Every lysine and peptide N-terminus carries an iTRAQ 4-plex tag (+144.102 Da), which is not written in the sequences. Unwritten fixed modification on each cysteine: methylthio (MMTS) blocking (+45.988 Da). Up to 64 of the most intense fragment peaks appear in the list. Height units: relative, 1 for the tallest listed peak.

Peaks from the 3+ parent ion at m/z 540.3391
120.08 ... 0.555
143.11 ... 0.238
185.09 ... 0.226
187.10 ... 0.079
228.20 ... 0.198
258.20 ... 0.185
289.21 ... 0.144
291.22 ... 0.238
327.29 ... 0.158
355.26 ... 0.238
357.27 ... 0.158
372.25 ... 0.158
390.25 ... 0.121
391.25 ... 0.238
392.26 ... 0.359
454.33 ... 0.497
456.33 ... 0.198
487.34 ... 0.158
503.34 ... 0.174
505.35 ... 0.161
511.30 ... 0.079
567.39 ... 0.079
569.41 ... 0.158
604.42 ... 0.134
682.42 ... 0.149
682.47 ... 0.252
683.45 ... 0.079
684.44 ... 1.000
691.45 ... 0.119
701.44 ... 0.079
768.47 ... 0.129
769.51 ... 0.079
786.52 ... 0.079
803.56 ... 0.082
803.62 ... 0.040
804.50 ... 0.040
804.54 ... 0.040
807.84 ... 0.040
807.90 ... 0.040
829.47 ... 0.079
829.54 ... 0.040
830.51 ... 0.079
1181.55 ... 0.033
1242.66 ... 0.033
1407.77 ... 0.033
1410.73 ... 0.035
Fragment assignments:
| m/z | ion |
|---|---|
| 392.26 | y2 |
| 505.35 | y3 |
| 604.42 | y4 |
| 691.45 | y5 |
| 258.20 | b1 |
| 456.33 | b3 |
| 569.41 | b4 |
| 684.44 | b5 |
| 487.34 | y3-H2O |
| 185.09 | internal PS |
| 120.08 | immonium F |
Candidates:
1) IVVLDFPSVLTK, 99%
Mods: only the fixed ones; Elemental formula: C72[13C]6H131N15[15N]2O19; Precursor mass error: +0.3 ppm; Explained intensity: 43%; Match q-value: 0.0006; From protein: Dimeric alpha-beta barrel (COLO4_19307, A0A1R3J5T4); Protein positions: 91-102; Organism: Corchorus olitorius; Observed mass: 1617.995 Da; Stretches of unproven order: F6-P7, T11-K12

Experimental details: Origin (species): Corchorus olitorius. Sample conditions: run type: fraction series; material: seedling extracellular matrix; extract: CaCl2-extracted cell wall proteins; itraq mix: uninfected control (114), Macrophomina phaseolina infected 24 h (115), 48 h (116), 96 h (117); fraction: SCX fraction 1. Protease: trypsin. Acquisition was done on TripleTOF 6600.